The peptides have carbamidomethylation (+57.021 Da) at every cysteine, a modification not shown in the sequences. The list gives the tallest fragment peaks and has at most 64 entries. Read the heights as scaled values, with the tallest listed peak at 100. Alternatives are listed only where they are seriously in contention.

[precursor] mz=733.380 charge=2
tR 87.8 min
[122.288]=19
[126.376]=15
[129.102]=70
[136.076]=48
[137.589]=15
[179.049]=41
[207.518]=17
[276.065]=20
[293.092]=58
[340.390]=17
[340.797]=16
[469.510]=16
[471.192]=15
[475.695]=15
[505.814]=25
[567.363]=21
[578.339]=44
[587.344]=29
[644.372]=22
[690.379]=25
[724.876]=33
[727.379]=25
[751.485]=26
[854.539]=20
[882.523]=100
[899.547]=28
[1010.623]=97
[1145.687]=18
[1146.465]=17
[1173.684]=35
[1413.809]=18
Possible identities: {"PSLRILAMKYNC": 0.90}
Modifications: only the fixed ones
Chemical formula: C64H108N18O17S2
Theoretical neutral mass: 1464.7581 Da
Intensity explained: 64%
Bond coverage: 6 of 11
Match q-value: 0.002
Taxon: Trichoplusia ni
Cleavage: one end was not made by the enzyme
Marked peaks: y1 179.05; y2 293.09; b5 567.36; b7 751.49; b8 882.52; b9 1010.62; b9 2+ 505.81; b10 1173.68; b10 2+ 587.34; b11 2+ 644.37; y2-NH3 276.07; b10-H2O 2+ 578.34; a10 1145.69; precursor-NH3 2+ 724.88; imm Y 136.08

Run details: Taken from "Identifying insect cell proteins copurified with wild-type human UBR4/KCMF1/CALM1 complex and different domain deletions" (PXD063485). The origin of the sample is Trichoplusia ni. The sample: strain: High Five cells; material: purified recombinant human UBR4/KCMF1/CALM1 complex with copurified insect proteins; extract: HisTrap affinity and size-exclusion purification. The peptides result from digestion with Asp-N. The measurements used Orbitrap Exploris 480 as the mass spectrometer and HCD for fragmentation.